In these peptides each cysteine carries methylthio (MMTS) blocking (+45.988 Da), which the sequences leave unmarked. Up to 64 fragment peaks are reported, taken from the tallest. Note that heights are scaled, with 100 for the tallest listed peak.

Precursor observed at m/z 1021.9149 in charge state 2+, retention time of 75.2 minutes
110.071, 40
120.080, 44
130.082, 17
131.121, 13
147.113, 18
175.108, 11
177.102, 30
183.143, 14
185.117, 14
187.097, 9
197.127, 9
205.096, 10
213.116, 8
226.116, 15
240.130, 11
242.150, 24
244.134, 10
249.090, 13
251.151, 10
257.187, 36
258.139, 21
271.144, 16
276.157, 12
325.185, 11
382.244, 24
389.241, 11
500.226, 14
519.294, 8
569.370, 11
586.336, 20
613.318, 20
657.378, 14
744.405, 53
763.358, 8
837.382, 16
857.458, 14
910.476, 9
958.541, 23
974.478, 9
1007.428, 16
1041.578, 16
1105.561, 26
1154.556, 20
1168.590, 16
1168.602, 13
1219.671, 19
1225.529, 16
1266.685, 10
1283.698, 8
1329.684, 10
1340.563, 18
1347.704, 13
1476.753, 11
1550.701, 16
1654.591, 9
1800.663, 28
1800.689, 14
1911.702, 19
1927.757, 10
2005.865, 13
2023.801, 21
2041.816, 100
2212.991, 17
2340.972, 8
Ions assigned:
120.080,immonium F
519.294,y(5)
763.358,y(7)
1007.428,y(9)
1225.529,y(11)
1340.563,y(12)
1550.701,y(14)
First choice: LCDDPLDAFEDEDSLSGR
Certainty: strong, 90%
Alternative assignments: none close
Modifications: only the fixed ones | Molecular formula: C83H127N21O35S2 | Calculated monoisotopic mass: 2041.8245 Da | Mass error: -4.5 ppm | Share of listed intensity explained: 11% | Bond coverage: 6 of 17 | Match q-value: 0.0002 | From protein: Prothrombin (EOD39_1097, A0A444UGT7) | Precursor neutral mass: 2041.815 Da | Order not fixed by the main ion series: L1-D4, P5-L6, A8-F9, E10-D11, E12-D13, S14-R18

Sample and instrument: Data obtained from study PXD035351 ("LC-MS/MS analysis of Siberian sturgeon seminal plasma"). Sample species: Acipenser baerii. Protease: trypsin. Instrument of acquisition: Orbitrap Exploris 480.